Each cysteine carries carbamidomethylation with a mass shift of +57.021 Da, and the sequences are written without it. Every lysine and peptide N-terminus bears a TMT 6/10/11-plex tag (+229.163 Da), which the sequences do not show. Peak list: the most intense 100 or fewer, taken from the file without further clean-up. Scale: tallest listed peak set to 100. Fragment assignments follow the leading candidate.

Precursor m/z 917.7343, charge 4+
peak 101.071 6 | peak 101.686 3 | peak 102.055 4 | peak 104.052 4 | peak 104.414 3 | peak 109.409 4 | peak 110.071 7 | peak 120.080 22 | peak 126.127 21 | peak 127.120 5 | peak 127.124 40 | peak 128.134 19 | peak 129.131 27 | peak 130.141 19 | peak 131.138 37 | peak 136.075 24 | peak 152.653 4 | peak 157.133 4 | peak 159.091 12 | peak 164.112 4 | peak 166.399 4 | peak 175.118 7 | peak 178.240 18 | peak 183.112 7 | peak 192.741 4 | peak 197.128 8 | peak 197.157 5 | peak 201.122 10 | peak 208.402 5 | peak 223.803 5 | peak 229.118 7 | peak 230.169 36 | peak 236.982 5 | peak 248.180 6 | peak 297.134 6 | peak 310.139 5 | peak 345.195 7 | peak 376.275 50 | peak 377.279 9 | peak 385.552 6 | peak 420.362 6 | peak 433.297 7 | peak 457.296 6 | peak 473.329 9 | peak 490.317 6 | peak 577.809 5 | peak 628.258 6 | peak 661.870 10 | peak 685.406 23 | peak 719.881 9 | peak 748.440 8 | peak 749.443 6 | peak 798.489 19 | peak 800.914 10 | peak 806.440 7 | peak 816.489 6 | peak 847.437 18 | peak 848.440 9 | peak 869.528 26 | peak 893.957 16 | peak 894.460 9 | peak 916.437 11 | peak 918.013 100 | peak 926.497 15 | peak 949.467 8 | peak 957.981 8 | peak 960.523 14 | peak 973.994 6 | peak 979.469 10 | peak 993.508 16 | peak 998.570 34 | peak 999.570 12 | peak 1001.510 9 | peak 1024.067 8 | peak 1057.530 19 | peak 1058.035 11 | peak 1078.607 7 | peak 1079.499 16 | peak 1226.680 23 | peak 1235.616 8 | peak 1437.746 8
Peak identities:
* 101.071 = Q immonium
* 102.055 = E immonium
* 104.052 = M immonium
* 126.127 = reporter ion
* 127.120 = reporter ion
* 127.124 = reporter ion
* 128.134 = reporter ion
* 129.131 = reporter ion
* 130.141 = reporter ion
* 131.138 = reporter ion
* 136.075 = Y immonium
* 159.091 = W immonium
* 183.112 = int. LS-H2O
* 201.122 = int. LS
* 229.118 = int. LD
* 230.169 = tag ion
* 376.275 = y1
* 377.279 = y1 isotope
* 457.296 = b2
* 661.870 = y7++
* 685.406 = b4
* 798.489 = b5
* 800.914 = y9++
* 869.528 = b6
* 893.957 = y10++
* 894.460 = y10++ isotope
* 949.467 = y11-NH3++
* 957.981 = y11++
* 993.508 = y12++
* 998.570 = b7
* 999.570 = b7 isotope
* 1057.530 = y14++
* 1058.035 = y14++ isotope
* 1078.607 = y5
* 1226.680 = b9
Peptide candidates: {"VQLDLAEIDLSQGAAQWYDLMDDKDK": "99%"}
Calculated monoisotopic mass: 3666.9060 Da
Cleavages seen: 14 of 25
Protein match: Extended synaptotagmin 1 (ESYT1, A0ABI7ZNX9)
Measured neutral mass: 3666.908 Da
Residues whose order the peaks leave open: V1-Q2, L3-D4, I8-D9, L10-Q12, G13-A14, Y18-D19, L20-M21, D22-D25

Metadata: Biological source: Felis catus. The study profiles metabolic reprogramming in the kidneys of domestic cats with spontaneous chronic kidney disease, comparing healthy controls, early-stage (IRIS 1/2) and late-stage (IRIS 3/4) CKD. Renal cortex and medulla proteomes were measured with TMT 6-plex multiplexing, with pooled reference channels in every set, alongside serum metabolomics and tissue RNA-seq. Sample conditions: material: kidney cortex. Digestion was done with trypsin. These spectra were measured on Orbitrap Fusion Lumos.